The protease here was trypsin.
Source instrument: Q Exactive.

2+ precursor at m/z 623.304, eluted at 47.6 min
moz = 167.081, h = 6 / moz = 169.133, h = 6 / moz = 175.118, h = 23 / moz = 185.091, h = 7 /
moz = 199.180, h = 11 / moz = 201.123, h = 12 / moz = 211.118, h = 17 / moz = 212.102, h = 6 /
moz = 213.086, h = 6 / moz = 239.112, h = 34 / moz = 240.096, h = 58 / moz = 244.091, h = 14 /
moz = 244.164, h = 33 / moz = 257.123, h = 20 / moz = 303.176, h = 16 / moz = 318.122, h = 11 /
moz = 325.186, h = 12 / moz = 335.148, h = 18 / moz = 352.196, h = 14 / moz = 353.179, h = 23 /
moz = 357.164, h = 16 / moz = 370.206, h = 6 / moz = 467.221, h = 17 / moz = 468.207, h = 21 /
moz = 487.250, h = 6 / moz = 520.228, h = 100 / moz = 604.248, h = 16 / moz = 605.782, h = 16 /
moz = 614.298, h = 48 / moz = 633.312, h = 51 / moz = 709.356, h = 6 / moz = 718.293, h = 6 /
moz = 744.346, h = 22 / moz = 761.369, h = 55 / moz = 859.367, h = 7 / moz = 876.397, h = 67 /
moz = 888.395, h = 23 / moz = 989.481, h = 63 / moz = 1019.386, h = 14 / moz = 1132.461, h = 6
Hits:
- QQLDQLGQC[+57.0215]R (near certain, 99%)
Theoretical neutral mass: 1244.5932 Da; Cleavages seen: 7 of 9; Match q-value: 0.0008; Precursor neutral mass: 1244.593 Da
Peaks accounted for: 175.12: y1, 239.11: b2-18, 240.10: b2-17, 244.09: DQ internal, 257.12: b2, 318.12: y2-17, 335.15: y2, 352.20: b3-18, 353.18: b3-17, 370.21: b3, 467.22: b4-18, 468.21: b4-17, 520.23: y4, 614.30: p-18(2+), 633.31: y5, 744.35: y6-17, 761.37: y6, 859.37: y7-17, 876.40: y7, 989.48: y8